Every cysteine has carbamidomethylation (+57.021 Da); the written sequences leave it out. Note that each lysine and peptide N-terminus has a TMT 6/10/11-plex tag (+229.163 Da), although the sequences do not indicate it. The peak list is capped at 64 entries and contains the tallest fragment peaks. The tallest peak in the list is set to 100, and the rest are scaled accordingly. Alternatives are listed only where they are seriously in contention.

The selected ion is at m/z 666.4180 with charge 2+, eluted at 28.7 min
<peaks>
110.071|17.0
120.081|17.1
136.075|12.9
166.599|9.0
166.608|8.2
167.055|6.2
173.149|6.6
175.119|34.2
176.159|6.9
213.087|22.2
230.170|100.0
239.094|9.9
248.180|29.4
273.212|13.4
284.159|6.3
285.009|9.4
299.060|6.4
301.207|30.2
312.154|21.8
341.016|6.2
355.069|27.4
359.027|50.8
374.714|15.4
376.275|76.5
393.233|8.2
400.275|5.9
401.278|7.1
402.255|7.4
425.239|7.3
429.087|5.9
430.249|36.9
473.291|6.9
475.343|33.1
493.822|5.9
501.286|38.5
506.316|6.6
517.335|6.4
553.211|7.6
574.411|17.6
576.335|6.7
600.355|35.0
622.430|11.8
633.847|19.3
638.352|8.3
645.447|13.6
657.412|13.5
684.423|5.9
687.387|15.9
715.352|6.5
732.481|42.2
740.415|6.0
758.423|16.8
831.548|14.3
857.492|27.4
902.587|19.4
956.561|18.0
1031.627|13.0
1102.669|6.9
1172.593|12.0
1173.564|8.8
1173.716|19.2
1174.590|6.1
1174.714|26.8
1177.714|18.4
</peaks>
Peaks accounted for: y1 (376.275), y2 (475.343), y3 (574.411), y4 (645.447), y5 (732.481), y6 (831.548), y7 (902.587), y8 (1031.627), b1 (301.207), b2 (430.249), b3 (501.286), b4 (600.355), b5 (687.387), b6 (758.423), b7 (857.492), b8 (956.561), b6-H2O (740.415), a1 (273.212), a2 (402.255), a3 (473.291), precursor-H2O^2+ (657.412), cleaved tag (230.170)
Sequences that fit:
1. AEAVSAVVK, near certain, 99%
Mods: only the fixed ones
Formula: C54[13C]8H108N12[15N]2O17
Calculated monoisotopic mass: 1330.8226 Da
Error: -0.9 ppm
Protein: Lactate utilization protein (DQK91_10510, A0A6P1ZIQ6)
Taxon: Oceanidesulfovibrio marinus
Neutral mass: 1330.821 Da
Order taken from the database: none

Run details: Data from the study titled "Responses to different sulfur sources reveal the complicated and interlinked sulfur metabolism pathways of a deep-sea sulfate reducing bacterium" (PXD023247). Sample: Oceanidesulfovibrio marinus. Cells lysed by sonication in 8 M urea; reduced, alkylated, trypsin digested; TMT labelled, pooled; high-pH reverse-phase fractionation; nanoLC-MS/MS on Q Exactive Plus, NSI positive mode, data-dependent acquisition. Conditions of this sample: run type: fraction series; strain: CS1; material: cells. The protease used was trypsin. The instrument in this experiment was Q Exactive Plus; ions were fragmented by HCD.